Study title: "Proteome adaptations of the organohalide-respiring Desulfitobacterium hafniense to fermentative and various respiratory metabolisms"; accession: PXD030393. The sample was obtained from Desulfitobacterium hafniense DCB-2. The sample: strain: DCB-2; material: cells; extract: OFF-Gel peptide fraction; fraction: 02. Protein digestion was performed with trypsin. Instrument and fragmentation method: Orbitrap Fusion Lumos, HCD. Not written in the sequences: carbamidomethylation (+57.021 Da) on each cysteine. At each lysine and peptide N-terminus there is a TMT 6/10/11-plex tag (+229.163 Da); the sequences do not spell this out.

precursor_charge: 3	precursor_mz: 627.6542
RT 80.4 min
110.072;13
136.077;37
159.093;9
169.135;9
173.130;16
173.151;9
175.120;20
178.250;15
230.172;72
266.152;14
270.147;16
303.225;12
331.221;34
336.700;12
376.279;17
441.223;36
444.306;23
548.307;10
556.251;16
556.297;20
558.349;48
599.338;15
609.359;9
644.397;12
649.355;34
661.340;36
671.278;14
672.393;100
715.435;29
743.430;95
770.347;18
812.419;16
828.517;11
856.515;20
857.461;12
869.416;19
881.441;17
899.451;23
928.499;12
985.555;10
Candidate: FNGTYSIVVDDHER
Chance of being right: 99%
Chemical formula: C80[13C]4H126N21[15N]O27
Calculated monoisotopic mass: 1879.9267 Da
Bonds covered: 10 of 13
Protein match: Stage 0 sporulation protein A homolog (Dhaf_4408, B8FVL1)
Taxon: Desulfitobacterium hafniense
Measured neutral mass: 1879.941 Da
Peptide ends: one end was not made by the enzyme
Residues the ladder does not order: F1-G3, H12-E13
Peak assignments: y1 = 175.12, y3 = 441.22, y4 = 556.25, y5 = 671.28, y6 = 770.35, y7 = 869.42, b3 = 548.31, b4 = 649.36, b5 = 812.42, b6 = 899.45, b6-H2O = 881.44, immonium H = 110.07, immonium Y = 136.08, whole tag = 230.17